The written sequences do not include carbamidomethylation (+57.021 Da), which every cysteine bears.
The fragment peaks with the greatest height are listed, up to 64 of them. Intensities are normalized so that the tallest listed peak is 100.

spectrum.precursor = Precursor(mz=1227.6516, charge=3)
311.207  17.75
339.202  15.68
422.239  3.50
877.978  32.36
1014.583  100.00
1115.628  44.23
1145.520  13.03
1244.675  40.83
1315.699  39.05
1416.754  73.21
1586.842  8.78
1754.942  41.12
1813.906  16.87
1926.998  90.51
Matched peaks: 1014.583 (y9), 1115.628 (y10 +T), 1244.675 (y11 +E), 1315.699 (y12 +A), 1416.754 (y13 +T), 1586.842 (y15 +GI), 1754.942 (y17 +PA), 877.978 (y17²⁺), 1813.906 (b17), 1926.998 (b18 +L), 339.202 (internal LPAG)
Call: GTVLNLALGFSHPVDYELPAGITAETPSQTDILIK
Certainty: tentative
Measured neutral mass: 3679.933 Da

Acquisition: Sample origin: Pseudomonas putida KT2440. Recorded for this sample: strain: PaW85 (KT2440 isogenic); material: whole cells; genotype: rluA deletion; medium: M9 glucose + casamino acids; time: mid-log phase. Proteolysis was carried out with trypsin. The peptides were measured on LTQ Orbitrap XL.